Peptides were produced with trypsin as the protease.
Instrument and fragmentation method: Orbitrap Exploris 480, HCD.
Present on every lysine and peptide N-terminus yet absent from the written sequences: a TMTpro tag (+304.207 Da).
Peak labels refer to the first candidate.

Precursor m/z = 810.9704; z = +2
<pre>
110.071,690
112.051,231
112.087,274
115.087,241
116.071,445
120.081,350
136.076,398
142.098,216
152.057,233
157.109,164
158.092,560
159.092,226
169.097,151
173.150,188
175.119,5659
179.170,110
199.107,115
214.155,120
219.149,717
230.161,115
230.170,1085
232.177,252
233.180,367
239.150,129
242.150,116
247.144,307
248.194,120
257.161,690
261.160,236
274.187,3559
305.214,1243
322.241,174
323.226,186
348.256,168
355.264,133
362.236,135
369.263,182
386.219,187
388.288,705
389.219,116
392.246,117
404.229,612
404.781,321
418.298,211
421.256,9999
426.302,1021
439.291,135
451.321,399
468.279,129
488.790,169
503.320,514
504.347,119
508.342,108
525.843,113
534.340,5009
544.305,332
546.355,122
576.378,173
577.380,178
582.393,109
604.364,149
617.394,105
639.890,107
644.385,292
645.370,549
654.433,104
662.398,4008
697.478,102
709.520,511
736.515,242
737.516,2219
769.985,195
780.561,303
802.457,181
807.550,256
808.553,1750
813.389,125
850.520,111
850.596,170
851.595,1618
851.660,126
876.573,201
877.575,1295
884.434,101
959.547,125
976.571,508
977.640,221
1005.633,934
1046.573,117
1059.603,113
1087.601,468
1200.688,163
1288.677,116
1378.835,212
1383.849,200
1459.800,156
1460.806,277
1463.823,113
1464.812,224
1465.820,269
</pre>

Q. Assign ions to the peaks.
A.
112.087 immonium R-NH3
120.081 immonium F
157.109 y1-H2O
158.092 y1-NH3
175.119 y1
214.155 internal-QI-CO
219.149 internal-FV-CO
242.150 internal-QI
247.144 internal-FV
257.161 y2-NH3
261.160 internal-IF
274.187 y2
305.214 whole tag
389.219 internal-QIF
404.229 y3-NH3
421.256 y3
534.340 y4
544.305 b4++
645.370 y5-NH3
662.398 y5
709.520 a1
737.516 b1
780.561 a2
802.457 precursor-NH3++
808.553 b2
813.389 y6
884.434 y7
959.547 b3
1087.601 b4
1200.688 b5

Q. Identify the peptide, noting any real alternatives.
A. KAC[Trioxidation]QIFVR [90%]